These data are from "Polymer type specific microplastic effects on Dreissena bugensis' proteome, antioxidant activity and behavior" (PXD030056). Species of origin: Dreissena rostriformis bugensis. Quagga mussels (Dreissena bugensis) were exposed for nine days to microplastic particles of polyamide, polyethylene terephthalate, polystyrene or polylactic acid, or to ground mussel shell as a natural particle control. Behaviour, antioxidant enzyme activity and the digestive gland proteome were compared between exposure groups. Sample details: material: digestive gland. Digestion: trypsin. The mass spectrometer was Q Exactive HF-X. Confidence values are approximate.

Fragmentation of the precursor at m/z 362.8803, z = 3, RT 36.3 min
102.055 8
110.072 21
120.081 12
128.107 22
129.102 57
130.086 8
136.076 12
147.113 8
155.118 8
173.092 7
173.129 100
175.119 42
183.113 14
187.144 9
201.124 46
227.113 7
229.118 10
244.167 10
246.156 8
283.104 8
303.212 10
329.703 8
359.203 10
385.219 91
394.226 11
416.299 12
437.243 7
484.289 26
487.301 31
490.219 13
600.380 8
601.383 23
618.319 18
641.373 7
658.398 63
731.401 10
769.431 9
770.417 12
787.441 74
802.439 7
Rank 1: VTVEGNALKR [very strong, 99%]
Elemental formula: C46H83N15O15
Calculated mass: 1085.6193 Da
Error: -0.2 ppm
Intensity explained: 62%
Protein: Uncharacterized protein (DPMN_118122, A0A9D4JN80)
Order not shown by the fragments: V1-T2, N6-A7
Peaks accounted for: y1 = 175.12, y2 = 303.21, y3 = 416.30, y5 = 601.38, y6 = 658.40, y6++ = 329.70, y7 = 787.44, y7++ = 394.23, b2 = 201.12, y6-NH3 = 641.37, y7-H2O = 769.43, y7-NH3 = 770.42, y7-H2O++ = 385.22, b2-H2O = 183.11, a2 = 173.13, int VE = 229.12, immonium E = 102.06